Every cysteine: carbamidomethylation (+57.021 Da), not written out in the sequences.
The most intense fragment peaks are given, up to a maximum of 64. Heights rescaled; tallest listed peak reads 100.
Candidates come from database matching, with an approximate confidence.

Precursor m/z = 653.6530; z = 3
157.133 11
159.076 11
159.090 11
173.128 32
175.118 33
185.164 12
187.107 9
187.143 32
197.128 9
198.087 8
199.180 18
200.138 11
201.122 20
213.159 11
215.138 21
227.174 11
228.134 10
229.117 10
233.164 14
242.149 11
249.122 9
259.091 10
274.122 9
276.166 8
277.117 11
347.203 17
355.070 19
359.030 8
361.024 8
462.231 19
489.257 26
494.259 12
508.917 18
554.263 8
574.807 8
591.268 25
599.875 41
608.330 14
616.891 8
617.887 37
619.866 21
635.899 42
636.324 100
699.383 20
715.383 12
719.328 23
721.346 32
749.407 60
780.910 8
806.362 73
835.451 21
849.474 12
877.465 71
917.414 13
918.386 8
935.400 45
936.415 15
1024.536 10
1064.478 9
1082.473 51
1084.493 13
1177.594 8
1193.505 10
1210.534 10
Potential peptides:
1) RNFAFIQFESQEDATR | 0.99
Modified residues: none
Monoisotopic mass: 1957.9282 Da
Explained intensity: 49%
Cleavages seen: 12 of 15
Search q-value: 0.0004
Neutral mass: 1957.937 Da
Residues whose order the peaks leave open: R1-A4
Peak identities:
175.118	y(1)
242.149	int(IQ)
249.122	int(FE-CO)
276.166	y(2)
277.117	int(FE)
347.203	y(3)
462.231	y(4)
489.257	b(4)
591.268	y(5)
608.330	a(5)
636.324	b(5)
719.328	y(6)
749.407	b(6)
806.362	y(7)
849.474	a(7)
877.465	b(7)
918.386	y(8)-NH3
935.400	y(8)
1024.536	b(8)
1082.473	y(9)
1193.505	y(10)-NH3
1210.534	y(10)

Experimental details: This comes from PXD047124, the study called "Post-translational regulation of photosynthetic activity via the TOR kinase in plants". Sample from Nicotiana benthamiana. Recorded for this sample: material: leaf; treatment: AZD-8055 (TOR inhibitor); dose: 10 µM. Digested with trypsin. Acquisition details: instrument Q Exactive, fragmentation HCD.